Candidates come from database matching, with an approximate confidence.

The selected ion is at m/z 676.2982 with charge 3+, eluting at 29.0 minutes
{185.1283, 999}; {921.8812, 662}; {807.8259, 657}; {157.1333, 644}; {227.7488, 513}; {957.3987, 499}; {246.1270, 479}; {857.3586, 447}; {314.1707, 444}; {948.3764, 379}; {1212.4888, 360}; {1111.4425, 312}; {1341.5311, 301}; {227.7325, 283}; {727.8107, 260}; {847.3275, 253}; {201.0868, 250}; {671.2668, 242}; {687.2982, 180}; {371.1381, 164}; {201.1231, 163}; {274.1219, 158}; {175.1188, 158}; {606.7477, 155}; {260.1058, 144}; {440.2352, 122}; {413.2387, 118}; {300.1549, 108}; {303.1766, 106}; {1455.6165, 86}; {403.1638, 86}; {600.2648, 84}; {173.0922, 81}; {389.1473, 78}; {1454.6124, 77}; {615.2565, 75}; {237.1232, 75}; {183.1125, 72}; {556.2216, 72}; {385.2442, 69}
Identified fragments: 185.1283 is b(2); 921.8812 is y(14) 2+; 807.8259 is y(12) 2+; 157.1333 is a(2); 957.3987 is y(15) 2+; 246.1270 is int(C[Carbamidomethyl]I-CO); 857.3586 is y(13) 2+; 314.1707 is b(3); 948.3764 is y(7); 1212.4888 is y(9); 1111.4425 is y(8); 1341.5311 is y(10); 727.8107 is y(11) 2+; 847.3275 is y(6); 201.0868 is int(AE); 671.2668 is y(10) 2+; 687.2982 is y(5); 371.1381 is int(EVC[Carbamidomethyl]-H2O); 274.1219 is int(C[Carbamidomethyl]I); 175.1188 is y(1); 606.7477 is y(9) 2+; 260.1058 is int(VC[Carbamidomethyl]); 440.2352 is y(3); 413.2387 is b(4); 300.1549 is int(AEV); 303.1766 is y(2); 1455.6165 is y(11) isotope; 403.1638 is int(C[Carbamidomethyl]IE); 600.2648 is y(4); 173.0922 is int(AE-CO); 389.1473 is int(EVC[Carbamidomethyl]); 1454.6124 is y(11); 556.2216 is y(8) 2+; 385.2442 is a(4)
Candidate peptides:
* IAEVC[Carbamidomethyl]IETYTC[Carbamidomethyl]SC[Carbamidomethyl]HQR (confidence 0.99)
Modified residues: carbamidomethylation on C5, carbamidomethylation on C11 and carbamidomethylation on C13; Monoisotopic mass: 2025.8707 Da; Measured neutral mass: 2025.873 Da

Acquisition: The protease here was trypsin. Method used for fragmentation: HCD.